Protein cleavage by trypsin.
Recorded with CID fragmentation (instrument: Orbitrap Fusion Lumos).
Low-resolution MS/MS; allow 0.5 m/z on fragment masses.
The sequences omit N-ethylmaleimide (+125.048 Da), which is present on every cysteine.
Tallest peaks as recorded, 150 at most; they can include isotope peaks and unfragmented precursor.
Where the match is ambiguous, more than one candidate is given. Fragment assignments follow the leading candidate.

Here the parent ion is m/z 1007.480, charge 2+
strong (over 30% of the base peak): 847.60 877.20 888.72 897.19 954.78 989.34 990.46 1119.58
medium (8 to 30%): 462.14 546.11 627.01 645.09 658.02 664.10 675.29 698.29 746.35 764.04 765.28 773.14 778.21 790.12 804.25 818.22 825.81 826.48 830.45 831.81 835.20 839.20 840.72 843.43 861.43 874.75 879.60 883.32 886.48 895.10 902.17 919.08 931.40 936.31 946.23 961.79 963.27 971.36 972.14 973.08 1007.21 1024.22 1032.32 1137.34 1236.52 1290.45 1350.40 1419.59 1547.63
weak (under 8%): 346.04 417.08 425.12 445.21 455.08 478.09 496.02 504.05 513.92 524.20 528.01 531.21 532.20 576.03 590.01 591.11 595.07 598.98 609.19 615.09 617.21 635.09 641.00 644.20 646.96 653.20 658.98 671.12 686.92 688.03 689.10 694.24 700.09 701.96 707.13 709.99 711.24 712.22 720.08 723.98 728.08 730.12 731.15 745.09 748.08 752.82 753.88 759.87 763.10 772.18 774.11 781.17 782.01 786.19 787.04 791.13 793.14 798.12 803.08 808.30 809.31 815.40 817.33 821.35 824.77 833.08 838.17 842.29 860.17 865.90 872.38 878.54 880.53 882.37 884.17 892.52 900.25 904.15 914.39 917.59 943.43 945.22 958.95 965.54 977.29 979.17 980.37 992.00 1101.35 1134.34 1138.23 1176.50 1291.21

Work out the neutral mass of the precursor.
Computed: 2012.945 Da. Method: (m/z − 1.00728) × 2.

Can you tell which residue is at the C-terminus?
Serine [S].

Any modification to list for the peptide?
No modifications to list.

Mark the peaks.
595.07 (y5); 664.10 (b6); 707.13 (y6-NH3); 778.21 (b7); 838.17 (y7); 847.60 (b15++); 877.20 (b8); 895.10 (y8); 897.19 (b16++); 954.78 (b17++); 1024.22 (y9); 1101.35 (b10-H2O); 1119.58 (b10); 1137.34 (y10); 1138.23 (y10 M+1); 1176.50 (b11); 1236.52 (y11); 1290.45 (b12); 1350.40 (y12); 1419.59 (b13); 1547.63 (b14)

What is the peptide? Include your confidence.
LGEHNINVLEGNEQFVDS
Estimated probability: 0.99

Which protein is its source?
Anionic trypsin-2 (Prss2, P07146), residues 73 to 90.

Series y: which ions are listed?
y5, y7, y8, y9, y10, y11 and y12.

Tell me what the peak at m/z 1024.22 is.
Peak m/z 1024.22 -> y9: the last 9 residues (EGNEQFVDS), charge 1+.